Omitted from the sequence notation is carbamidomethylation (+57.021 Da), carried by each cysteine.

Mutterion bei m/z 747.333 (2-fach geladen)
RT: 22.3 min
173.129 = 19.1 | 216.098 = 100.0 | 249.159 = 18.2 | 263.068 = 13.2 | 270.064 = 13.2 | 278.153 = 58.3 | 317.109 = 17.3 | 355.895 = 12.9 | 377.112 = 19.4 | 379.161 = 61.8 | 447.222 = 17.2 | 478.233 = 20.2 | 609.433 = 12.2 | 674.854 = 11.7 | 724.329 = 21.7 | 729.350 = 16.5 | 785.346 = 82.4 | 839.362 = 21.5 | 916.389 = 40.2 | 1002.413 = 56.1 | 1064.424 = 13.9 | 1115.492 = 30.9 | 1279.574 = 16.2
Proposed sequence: TNYIYDYNEGNK
Estimated confidence: 99%
Elemental formula: C66H92N16O24
Calculated monoisotopic mass: 1492.6470 Da
Explained intensity: 50%
Cleavages seen: 6 of 11
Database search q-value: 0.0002
Precursor neutral mass: 1492.651 Da
Peptide ends: one end was not made by the enzyme
Order not shown by the fragments: T1-N2, Y7-N8, E9-K12
Fragment annotation: 216.10 (b2) | 379.16 (b3) | 447.22 (y4) | 724.33 (y6) | 839.36 (y7) | 916.39 (b7-NH3) | 1002.41 (y8) | 1115.49 (y9)

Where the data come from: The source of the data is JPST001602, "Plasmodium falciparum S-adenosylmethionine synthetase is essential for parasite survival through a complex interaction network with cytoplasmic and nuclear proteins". Recorded for this sample: organism: Plasmodium falciparum; strain: NF54; extract: streptavidin pull-down of biotinylated proteins; method: nanoLC-MS/MS Orbitrap Exploris 480 DDA positive mode. Protease used: trypsin. These are HCD spectra.